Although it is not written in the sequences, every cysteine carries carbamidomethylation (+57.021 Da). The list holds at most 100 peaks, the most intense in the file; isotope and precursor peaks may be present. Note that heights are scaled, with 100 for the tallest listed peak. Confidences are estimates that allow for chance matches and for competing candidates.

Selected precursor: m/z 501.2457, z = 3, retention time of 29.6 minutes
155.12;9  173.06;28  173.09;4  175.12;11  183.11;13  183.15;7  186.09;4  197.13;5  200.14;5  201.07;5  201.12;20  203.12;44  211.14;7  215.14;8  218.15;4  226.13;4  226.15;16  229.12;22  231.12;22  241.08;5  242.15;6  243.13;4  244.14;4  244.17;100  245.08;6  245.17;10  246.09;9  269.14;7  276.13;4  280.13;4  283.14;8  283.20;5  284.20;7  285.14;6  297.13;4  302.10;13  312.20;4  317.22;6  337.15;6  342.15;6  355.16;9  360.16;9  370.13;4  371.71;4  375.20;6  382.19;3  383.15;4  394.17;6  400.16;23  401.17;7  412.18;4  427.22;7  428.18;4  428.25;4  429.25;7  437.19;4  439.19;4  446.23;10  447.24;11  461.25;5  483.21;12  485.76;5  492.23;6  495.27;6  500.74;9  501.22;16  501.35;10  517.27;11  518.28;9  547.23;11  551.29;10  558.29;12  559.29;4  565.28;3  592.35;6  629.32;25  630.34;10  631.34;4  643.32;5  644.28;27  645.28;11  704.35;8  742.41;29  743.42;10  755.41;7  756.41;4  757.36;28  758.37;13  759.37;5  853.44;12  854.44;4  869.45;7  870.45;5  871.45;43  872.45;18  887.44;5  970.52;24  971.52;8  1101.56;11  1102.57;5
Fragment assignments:
429.25  y(4)
558.29  y(5)
629.32  y(6)
742.41  y(7)
371.71  y(7)++
871.45  y(8)
970.52  y(9)
485.76  y(9)++
1101.56  y(10)
551.29  y(10)++
173.06  b(2)
302.10  b(3)
853.44  y(8)-H2O
427.22  y(8)-H2O++
383.15  b(4)-H2O
283.14  int. N[Ammonia-loss]GK
342.15  int. EVM-H2O
360.16  int. EVM
412.18  int. EN[Ammonia-loss]GK
559.29  y(5) iso1
743.42  y(7) iso1
854.44  y(8)-H2O iso1
872.45  y(8) iso1
971.52  y(9) iso1
1102.57  y(10) iso1
Best candidate: GDEVMVELAEN[Ammonia-loss]GKK [favoured, 70%]; else other [outside chance, 30%]
Measured neutral mass: 1500.715 Da

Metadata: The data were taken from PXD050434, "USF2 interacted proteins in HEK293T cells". Sample organism: Homo sapiens. The protein sample was treated with trypsin for digestion. Instrument: Orbitrap Exploris 240; fragmentation: HCD.